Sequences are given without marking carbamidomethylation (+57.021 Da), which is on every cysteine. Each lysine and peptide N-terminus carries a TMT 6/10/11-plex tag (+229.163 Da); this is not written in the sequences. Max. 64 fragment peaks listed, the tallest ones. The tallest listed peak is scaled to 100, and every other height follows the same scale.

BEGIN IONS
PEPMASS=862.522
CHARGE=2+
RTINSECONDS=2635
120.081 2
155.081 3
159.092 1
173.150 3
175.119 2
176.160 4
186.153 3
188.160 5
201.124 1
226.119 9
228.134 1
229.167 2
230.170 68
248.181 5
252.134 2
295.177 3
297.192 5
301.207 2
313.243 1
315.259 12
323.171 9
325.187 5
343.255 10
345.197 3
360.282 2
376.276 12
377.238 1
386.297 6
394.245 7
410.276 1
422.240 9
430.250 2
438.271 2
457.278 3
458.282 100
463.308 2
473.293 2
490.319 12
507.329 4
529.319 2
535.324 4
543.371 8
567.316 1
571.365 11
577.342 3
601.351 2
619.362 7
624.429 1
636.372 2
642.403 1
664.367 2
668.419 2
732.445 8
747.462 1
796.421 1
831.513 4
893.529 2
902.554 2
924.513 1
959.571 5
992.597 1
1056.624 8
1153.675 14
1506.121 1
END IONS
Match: IDIPPGAVLENK
Reliability: 0.99
Runners-up: nothing close
PTMs: only the fixed ones; Theoretical neutral mass: 1723.0286 Da; Intensity explained: 81%; Bond coverage: 11 of 11; Protein match: UTP--glucose-1-phosphate uridylyltransferase (Ugp2, A0A9K3Y8H8); Residues: 486-497; Observed mass: 1723.029 Da; Order not shown by the fragments: none
Peak annotations: 376.276 [y1]; 490.319 [y2]; 619.362 [y3]; 732.445 [y4]; 831.513 [y5]; 902.554 [y6]; 959.571 [y7]; 1056.624 [y8]; 1153.675 [y9]; 577.342 [y9²⁺]; 343.255 [b1]; 458.282 [b2]; 571.365 [b3]; 668.419 [b4]; 893.529 [b7]; 992.597 [b8]; 473.293 [y2-NH3]; 601.351 [y3-H2O]; 747.462 [b5-H2O]; 315.259 [a1]; 543.371 [a3]; 155.081 [int PG]; 226.119 [int PGA]; 228.134 [int GAV]; 252.134 [int PPG]; 323.171 [int PPGA]; 325.187 [int PGAV]; 422.240 [int PPGAV]; 438.271 [int PGAVL]; 535.324 [int PPGAVL]; 567.316 [int PGAVLE]; 230.170 [cleaved tag]

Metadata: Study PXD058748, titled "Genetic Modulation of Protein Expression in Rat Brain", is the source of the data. This one is from Rattus norvegicus. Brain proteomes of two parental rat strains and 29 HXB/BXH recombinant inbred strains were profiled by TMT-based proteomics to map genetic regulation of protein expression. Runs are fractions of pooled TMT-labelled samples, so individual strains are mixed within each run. Sample conditions: material: whole brain. The protease used was trypsin. The mass spectrometer used was Orbitrap Fusion, with HCD as the fragmentation method.